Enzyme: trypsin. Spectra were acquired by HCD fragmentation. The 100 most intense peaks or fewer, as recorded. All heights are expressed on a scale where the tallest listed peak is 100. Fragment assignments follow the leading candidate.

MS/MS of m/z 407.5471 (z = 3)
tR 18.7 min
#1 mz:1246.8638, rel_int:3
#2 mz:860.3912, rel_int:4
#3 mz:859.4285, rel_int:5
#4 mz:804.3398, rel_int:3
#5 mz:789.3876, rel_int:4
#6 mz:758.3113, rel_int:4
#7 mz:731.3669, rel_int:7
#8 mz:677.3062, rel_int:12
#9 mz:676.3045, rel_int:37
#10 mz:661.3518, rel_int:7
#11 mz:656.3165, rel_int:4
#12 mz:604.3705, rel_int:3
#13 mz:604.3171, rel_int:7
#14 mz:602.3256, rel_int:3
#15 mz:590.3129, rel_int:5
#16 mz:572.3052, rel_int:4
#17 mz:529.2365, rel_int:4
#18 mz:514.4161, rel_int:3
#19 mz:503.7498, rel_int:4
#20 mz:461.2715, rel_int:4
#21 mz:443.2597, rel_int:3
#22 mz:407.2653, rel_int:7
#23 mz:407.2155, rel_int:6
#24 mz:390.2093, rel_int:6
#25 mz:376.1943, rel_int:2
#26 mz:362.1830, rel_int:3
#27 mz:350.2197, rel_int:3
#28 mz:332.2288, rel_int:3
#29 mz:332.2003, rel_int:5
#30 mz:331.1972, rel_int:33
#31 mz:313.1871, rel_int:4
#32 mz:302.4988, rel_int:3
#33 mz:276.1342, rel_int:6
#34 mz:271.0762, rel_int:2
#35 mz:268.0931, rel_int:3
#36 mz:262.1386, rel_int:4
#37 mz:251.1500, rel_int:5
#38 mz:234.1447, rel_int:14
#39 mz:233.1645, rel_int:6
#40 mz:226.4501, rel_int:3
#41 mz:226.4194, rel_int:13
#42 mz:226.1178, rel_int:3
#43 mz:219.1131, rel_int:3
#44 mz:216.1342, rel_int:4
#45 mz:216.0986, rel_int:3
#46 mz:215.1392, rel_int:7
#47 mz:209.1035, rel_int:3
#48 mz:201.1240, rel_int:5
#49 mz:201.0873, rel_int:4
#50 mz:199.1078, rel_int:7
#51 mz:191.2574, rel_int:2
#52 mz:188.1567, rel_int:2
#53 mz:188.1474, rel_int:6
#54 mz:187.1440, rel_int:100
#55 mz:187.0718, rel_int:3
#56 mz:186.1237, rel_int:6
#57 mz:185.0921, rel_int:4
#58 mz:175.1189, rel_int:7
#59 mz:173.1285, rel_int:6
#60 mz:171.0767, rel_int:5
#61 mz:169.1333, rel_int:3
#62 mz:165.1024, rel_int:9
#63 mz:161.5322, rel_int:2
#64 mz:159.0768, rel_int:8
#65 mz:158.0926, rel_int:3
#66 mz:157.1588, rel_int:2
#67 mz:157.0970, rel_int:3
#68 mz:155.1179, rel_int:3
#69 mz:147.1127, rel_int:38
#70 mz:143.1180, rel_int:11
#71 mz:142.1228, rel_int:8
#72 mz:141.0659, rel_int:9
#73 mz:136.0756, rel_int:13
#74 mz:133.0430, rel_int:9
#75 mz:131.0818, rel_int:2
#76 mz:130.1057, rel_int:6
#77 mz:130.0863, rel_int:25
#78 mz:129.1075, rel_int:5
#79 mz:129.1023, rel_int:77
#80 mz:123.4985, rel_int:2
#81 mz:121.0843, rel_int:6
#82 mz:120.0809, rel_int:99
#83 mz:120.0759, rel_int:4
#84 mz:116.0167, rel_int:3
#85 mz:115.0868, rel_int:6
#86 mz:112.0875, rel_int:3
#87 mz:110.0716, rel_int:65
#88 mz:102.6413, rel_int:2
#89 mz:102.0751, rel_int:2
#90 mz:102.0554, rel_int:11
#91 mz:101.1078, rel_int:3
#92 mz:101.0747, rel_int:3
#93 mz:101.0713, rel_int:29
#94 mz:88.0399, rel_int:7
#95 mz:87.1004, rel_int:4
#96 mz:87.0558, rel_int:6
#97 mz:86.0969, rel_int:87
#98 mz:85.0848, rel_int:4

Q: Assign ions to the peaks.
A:
  147.11 y1 +K
  234.14 y2 +S
  331.20 y3 +P
  602.33 y5 +RD
  731.37 y6 +E
  859.43 y7 +Q
  503.75 y8²⁺ +F
  215.14 b2 +TI
  129.10 y1-H2O
  130.09 y1-NH3
  216.13 y2-H2O
  313.19 y3-H2O
  157.10 y3-H2O²⁺
  187.14 a2
  185.09 internal PS
  276.13 internal FQ
  529.24 internal QERD
  86.10 imm. L/I
  88.04 imm. D
  101.07 imm. Q
  101.11 imm. K
  102.06 imm. E
  112.09 imm. R-NH3
  120.08 imm. F
  87.10 imm. L/I isotope
  121.08 imm. F isotope
  130.11 y1-H2O isotope
  188.15 a2 isotope
  332.20 y3 isotope

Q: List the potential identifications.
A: {"TIFQERDPSK": 0.99}

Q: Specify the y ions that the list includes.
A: y1, y2, y3, y5, y6, y7 and y8.